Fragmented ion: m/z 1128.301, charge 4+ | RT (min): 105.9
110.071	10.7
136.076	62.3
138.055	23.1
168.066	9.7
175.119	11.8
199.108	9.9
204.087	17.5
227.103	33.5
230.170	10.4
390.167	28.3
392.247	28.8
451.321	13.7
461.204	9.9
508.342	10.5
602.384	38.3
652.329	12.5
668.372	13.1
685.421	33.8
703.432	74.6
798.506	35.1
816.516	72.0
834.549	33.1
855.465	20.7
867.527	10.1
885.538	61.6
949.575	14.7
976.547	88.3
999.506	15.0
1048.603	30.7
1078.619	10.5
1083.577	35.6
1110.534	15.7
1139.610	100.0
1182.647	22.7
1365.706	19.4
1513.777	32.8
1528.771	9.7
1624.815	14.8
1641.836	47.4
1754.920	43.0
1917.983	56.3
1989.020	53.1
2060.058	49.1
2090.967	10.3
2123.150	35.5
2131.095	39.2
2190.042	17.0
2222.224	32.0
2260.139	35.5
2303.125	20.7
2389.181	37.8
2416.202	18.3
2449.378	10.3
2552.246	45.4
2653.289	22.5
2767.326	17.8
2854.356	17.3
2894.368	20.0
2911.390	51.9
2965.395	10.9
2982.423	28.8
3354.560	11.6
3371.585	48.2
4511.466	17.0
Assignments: 175.12 (y1 +R), 834.55 (y4 +LNK[TMTpro]), 949.58 (y5 +D), 1078.62 (y6 +E), 1513.78 (y9 +C[Carbamidomethyl]QF), 1641.84 (y10 +Q), 1754.92 (y11 +I), 1917.98 (y12 +Y), 1989.02 (y13 +A), 2060.06 (y14 +A), 2131.10 (y15 +A), 2260.14 (y16 +E), 2389.18 (y17 +E), 2552.25 (y18 +Y), 2653.29 (y19 +T), 2767.33 (y20 +N), 2854.36 (y21 +S), 2911.39 (y22 +G), 2982.42 (y23 +A), 3371.59 (y26 +PEY), 392.25 (b1 +[TMTpro]-S), 602.38 (b3 +PL), 703.43 (b4 +T), 816.52 (b5 +I), 976.55 (b6 +C[Carbamidomethyl]), 1139.61 (b7 +Y), 1365.71 (b9 +PE), 1528.77 (b10 +Y), 668.37 (y8-H2O++), 1624.82 (y10-NH3), 2894.37 (y22-NH3), 2965.40 (y23-NH3), 3354.56 (y26-NH3), 685.42 (b4-H2O), 798.51 (b5-H2O), 199.11 (int PE-CO), 227.10 (int PE), 390.17 (int YPE), 461.20 (int PEYA), 136.08 (immonium Y)
Candidates:
#1 [TMTpro]-SPLTIC[Carbamidomethyl]YPEYAGSNTYEEAAAYIQC[Carbamidomethyl]QFEDLNK[TMTpro]R - very strong
Mods: a TMTpro tag on the N-terminus, carbamidomethylation on C6, carbamidomethylation on C25 and a TMTpro tag on K32
Bonds covered: 26 of 32
Taxon: Rattus norvegicus
Precursor neutral mass: 4509.175 Da
Stretches of unproven order: P2-L3, P8-E9, C25-F27, L30-K32

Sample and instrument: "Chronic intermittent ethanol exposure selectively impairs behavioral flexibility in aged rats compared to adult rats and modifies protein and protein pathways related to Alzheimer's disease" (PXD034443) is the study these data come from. Taxon: Rattus norvegicus. Recorded for this sample: material: hippocampus; time: young adult (8 weeks old at start); tmt mix: ethanol gavage and water gavage rats; fraction: 3. enzyme=trypsin. MS used: Q Exactive HF.